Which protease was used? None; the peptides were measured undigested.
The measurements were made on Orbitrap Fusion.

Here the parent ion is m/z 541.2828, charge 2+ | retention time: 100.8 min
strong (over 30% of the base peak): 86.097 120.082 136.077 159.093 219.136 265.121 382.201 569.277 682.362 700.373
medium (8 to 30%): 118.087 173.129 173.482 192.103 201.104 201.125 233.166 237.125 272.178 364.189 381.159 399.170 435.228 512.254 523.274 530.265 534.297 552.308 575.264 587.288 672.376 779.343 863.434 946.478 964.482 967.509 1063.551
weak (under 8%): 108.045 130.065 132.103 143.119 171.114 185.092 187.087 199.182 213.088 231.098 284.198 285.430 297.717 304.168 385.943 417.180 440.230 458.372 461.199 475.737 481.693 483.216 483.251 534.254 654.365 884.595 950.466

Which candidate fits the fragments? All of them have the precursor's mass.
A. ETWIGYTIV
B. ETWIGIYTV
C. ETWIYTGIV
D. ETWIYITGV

The answer is ETWIGIYTV, option B. Matched b and y ions by option: 7 for A, 11 for B, 6 for C and 6 for D.

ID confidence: near certain, 99%
Annotation: 86.097: imm. L/I | 118.087: y1 | 136.077: imm. Y | 143.119: int(IG-CO) | 159.093: imm. W | 171.114: int(IG) | 201.125: y2-H2O | 213.088: b2-H2O | 219.136: y2 | 231.098: b2 | 237.125: int(YT-CO) | 265.121: int(YT) | 284.198: int(IGI) | 364.189: y3-H2O | 382.201: y3 | 399.170: b3-H2O | 417.180: b3 | 435.228: int(GIYT) | 512.254: b4-H2O | 530.265: b4 | 534.297: y5-H2O | 552.308: y5 | 569.277: b5-H2O | 587.288: b5 | 672.376: a6 | 682.362: b6-H2O | 700.373: b6 | 863.434: b7 | 946.478: b8-H2O | 964.482: b8